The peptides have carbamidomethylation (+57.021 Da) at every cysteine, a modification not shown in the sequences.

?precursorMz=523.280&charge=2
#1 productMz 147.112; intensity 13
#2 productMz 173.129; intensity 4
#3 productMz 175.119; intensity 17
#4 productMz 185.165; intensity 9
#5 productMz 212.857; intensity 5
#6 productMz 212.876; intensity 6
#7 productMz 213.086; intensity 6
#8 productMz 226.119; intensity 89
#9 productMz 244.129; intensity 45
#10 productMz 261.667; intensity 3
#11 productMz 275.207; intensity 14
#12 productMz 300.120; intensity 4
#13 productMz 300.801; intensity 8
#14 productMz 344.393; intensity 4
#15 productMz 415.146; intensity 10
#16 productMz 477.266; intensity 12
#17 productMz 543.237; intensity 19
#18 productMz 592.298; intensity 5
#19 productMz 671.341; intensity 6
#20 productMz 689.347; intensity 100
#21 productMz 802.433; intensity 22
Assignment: GSVLPDSDKK
P(correct): 99%
Theoretical neutral mass: 1044.5451 Da | Matched intensity: 86% | Cleavages seen: 6 of 9 | Precursor neutral mass: 1044.545 Da
Identified fragments: {"147.112": "y1", "213.086": "int. PD", "226.119": "b3-H2O", "244.129": "b3", "275.207": "y2", "300.120": "int. PDS", "415.146": "int. PDSD", "477.266": "y4", "543.237": "int. PDSDK", "592.298": "y5", "671.341": "y6-H2O", "689.347": "y6", "802.433": "y7"}

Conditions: The biological material was derived from Rattus norvegicus. Sample details: strain: Sprague-Dawley; material: liver; treatment: none (standard diet alone); dose: 0 mg/kg body weight; medium: standard diet; time: 12 weeks. Digestion protease: trypsin. Data were collected with HCD fragmentation on Q Exactive.